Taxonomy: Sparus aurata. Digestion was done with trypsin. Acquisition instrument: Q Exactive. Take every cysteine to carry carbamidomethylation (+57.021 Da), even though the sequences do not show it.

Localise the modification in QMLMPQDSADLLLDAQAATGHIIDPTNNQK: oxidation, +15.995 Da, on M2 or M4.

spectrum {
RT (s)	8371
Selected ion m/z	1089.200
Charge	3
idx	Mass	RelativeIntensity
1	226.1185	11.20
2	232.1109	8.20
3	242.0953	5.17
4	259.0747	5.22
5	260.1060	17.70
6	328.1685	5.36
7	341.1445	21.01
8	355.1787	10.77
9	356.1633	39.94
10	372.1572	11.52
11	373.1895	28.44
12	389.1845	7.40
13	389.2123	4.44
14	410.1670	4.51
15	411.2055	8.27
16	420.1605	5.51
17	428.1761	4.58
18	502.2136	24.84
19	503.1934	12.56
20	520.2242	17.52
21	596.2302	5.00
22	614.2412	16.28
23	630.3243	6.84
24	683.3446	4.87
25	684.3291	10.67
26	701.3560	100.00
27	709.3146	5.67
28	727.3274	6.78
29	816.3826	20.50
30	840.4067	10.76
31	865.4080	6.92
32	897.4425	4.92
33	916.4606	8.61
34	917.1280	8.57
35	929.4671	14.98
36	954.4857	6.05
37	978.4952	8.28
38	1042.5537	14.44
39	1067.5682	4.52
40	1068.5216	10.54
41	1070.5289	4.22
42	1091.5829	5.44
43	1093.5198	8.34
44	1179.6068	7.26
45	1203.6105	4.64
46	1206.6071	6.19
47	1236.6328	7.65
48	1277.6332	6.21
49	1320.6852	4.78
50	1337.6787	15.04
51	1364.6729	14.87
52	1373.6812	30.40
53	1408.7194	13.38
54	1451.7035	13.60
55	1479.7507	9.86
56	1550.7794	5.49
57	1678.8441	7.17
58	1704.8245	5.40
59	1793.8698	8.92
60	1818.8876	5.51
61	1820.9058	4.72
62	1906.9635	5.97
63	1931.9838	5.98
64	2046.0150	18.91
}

Site = M4; peptide = QMLM[Oxidation]PQDSADLLLDAQAATGHIIDPTNNQK. On the basis of b_2 at 260.1060 and b_3 at 373.1895, the site that fits is M4, not M2.

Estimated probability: 0.98
Annotation:
  226.1185 int(PQ)
  232.1109 a_2
  242.0953 b_2-H2O
  260.1060 b_2
  341.1445 int(PQD)
  355.1787 b_3-H2O
  356.1633 b_3-NH3
  373.1895 b_3
  389.2123 y_3
  428.1761 int(PQDS)
  502.2136 b_4-H2O
  503.1934 b_4-NH3
  520.2242 b_4
  614.2412 int(PQDSAD)
  683.3446 y_6-H2O
  684.3291 y_6-NH3
  701.3560 y_6
  727.3274 b_6-H2O
  816.3826 y_7
  897.4425 y_17^2+
  929.4671 y_8
  1042.5537 y_9
  1179.6068 y_10
  1203.6105 y_23^2+
  1236.6328 y_11
  1337.6787 y_12
  1364.6729 y_26-H2O^2+
  1373.6812 y_26^2+
  1408.7194 y_13
  1479.7507 y_14
  1678.8441 y_16
  1793.8698 y_17
  1906.9635 y_18